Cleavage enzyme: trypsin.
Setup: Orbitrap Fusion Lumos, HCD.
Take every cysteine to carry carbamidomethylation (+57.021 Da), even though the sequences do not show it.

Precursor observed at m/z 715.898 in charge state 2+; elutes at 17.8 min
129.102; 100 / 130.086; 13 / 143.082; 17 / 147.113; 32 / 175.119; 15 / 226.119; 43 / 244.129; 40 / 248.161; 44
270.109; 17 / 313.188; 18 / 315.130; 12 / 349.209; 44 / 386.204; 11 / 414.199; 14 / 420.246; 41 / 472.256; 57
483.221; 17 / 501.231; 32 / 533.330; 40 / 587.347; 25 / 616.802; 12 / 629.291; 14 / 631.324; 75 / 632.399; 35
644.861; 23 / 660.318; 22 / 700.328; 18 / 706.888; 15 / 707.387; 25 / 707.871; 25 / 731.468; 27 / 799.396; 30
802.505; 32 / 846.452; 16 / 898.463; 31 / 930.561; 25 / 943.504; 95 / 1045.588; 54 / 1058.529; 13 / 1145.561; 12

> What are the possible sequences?
  AADKDQAVVLATTK (confidence 99%)

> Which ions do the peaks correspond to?
y_1-H2O 129.10, y_1-NH3 130.09, b_2 143.08, y_1 147.11, internal DK 244.13, y_2 248.16, internal DQA 315.13, y_3 349.21, b_4 386.20, internal DQAV 414.20, y_4 420.25, b_5-H2O 483.22, b_5 501.23, y_5 533.33, y_11 2+ 587.35, b_6 629.29, y_6 632.40, y_12 2+ 644.86, b_7 700.33, prec-H2O 2+ 706.89, prec-NH3 2+ 707.39, y_7 731.47, b_8 799.40, y_8 802.51, b_9 898.46, y_9 930.56, y_10 1045.59

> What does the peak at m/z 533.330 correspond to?
m/z 533.330 is identified as y_5, representing the last 5 residues (LATTK), charge 1+.